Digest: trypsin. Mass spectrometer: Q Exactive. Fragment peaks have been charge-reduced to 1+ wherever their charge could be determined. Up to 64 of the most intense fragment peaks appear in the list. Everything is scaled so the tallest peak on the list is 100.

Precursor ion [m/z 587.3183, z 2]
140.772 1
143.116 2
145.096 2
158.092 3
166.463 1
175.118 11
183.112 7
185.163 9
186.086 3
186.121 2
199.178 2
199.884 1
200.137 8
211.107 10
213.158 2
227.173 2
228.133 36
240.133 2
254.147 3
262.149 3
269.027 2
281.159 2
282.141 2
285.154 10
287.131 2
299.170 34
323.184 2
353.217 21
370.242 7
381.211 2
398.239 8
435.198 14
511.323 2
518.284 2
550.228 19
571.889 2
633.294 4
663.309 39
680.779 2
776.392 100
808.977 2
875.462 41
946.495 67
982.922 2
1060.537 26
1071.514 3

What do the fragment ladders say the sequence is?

Precursor m/z 587.3183 at 2+ works out to 1172.622 Da neutral mass.

For the y series, read from the C-terminus and start from water plus a proton (19.018):
y1 175.118: +156.100 = R
y3 435.198: +260.080 = a mass that would fit E + M
y4 550.228: +115.030 = D
y5 663.309: +113.081 = L/I
y6 776.392: +113.083 = L/I
y7 875.462: +99.070 = V
y8 946.495: +71.033 = A
y9 1060.537: +114.042 = N
Remaining mass between the last y ion and MH+: 113.09 = L/I

b ladder as read from the N-terminus, with a proton (1.007) as the base:
b2 228.133: +227.126 = a mass that would fit A + R, or L/I + N, or Q + V
b3 299.170: +71.037 = A
b4 398.239: +99.069 = V
b5 511.323: +113.084 = L/I

Sequence with mass gaps: LNAVLLD[260.080]R. Any L could be I.

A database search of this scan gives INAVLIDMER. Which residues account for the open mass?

Gap 260.080 -> ME (260.083)
The peptide's calculated mass is 1172.622 Da.

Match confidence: 99%
Assignments: y1-NH3 158.09; y1 175.12; VL-CO internal 185.16; NA internal 186.09; LI-CO internal 199.18; a2 200.14; b2-NH3 211.11; VL internal 213.16; LI internal 227.17; b2 228.13; b3-H2O 281.16; b3-NH3 282.14; NAV internal 285.15; y2-NH3 287.13; b3 299.17; a4 370.24; b4-NH3 381.21; b4 398.24; y3 435.20; b5 511.32; y4 550.23; y5 663.31; y6 776.39; y7 875.46; y8 946.50; y9 1060.54